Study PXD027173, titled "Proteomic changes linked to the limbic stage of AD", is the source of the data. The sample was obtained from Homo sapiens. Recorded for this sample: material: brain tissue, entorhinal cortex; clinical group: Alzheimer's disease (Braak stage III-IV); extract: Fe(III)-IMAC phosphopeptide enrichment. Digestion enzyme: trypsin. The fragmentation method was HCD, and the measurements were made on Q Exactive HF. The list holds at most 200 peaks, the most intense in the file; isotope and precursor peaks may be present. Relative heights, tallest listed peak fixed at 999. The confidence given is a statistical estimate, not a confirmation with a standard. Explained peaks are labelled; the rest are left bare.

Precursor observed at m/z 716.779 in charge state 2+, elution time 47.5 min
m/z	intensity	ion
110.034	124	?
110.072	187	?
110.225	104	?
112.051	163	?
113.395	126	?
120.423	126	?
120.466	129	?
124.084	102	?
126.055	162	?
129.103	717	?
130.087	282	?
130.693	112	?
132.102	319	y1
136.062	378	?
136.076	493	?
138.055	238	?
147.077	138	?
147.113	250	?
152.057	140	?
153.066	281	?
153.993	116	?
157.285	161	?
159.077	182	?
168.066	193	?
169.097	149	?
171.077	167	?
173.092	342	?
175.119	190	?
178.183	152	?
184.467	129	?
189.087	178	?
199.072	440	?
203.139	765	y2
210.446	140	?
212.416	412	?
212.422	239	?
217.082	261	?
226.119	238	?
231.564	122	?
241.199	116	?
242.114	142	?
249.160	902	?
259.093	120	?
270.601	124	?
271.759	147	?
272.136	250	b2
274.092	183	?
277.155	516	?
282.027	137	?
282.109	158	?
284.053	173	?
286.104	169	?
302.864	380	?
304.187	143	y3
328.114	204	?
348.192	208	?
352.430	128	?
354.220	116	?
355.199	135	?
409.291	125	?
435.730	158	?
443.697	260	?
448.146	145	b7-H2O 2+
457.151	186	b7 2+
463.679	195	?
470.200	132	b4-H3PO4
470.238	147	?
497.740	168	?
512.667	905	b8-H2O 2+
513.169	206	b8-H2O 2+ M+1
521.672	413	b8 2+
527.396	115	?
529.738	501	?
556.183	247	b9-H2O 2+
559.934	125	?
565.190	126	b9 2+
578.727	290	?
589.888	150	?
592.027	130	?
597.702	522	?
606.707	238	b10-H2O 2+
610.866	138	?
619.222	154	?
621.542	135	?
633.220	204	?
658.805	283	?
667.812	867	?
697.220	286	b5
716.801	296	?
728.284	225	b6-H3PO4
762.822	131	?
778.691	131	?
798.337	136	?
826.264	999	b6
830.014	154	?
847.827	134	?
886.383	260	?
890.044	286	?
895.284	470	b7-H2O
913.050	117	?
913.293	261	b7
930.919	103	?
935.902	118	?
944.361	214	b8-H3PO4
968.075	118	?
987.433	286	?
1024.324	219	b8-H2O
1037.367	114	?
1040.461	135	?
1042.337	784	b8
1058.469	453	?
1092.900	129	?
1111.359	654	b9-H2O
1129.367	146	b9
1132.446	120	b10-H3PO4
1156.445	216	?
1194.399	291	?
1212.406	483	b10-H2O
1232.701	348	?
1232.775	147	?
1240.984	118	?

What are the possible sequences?
RDS[Phospho]EEESESTAL 0.99

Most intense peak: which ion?
The ion at m/z 826.264 is b6, corresponding to the first 6 residues (RDSEEE), charge 1+.